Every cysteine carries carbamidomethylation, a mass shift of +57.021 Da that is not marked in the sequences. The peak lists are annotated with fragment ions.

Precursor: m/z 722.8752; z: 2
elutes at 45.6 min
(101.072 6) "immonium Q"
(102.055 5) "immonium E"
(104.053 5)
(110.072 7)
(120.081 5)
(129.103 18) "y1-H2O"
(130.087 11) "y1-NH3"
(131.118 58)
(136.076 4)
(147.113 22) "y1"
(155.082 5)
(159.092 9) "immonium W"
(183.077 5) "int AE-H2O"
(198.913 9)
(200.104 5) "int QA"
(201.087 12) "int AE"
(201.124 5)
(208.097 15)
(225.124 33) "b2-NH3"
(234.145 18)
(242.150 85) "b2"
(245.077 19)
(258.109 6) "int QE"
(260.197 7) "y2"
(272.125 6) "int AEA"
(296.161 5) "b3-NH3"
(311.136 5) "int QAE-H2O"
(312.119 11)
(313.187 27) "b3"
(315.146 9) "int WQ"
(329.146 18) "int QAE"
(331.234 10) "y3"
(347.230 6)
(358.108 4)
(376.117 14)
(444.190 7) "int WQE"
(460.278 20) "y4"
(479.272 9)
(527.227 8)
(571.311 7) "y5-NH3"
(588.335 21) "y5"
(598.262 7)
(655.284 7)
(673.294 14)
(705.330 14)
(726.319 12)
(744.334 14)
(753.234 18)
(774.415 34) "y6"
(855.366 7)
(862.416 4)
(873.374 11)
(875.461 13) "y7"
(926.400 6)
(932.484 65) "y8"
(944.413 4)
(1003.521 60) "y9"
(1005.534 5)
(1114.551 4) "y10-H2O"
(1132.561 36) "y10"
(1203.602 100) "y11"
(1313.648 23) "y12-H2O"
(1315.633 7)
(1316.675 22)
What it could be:
* LQAEAGTWQEAIK	confident
Modified residues: none; Calculated monoisotopic mass: 1443.7358 Da; Explained intensity: 66%; Cleavages seen: 11 of 12; Residues the ladder does not order: L1-Q2

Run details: Sample details: organism: Treponema phagedenis; material: cell pellet. The sample was digested using trypsin. Data acquired on Q Exactive.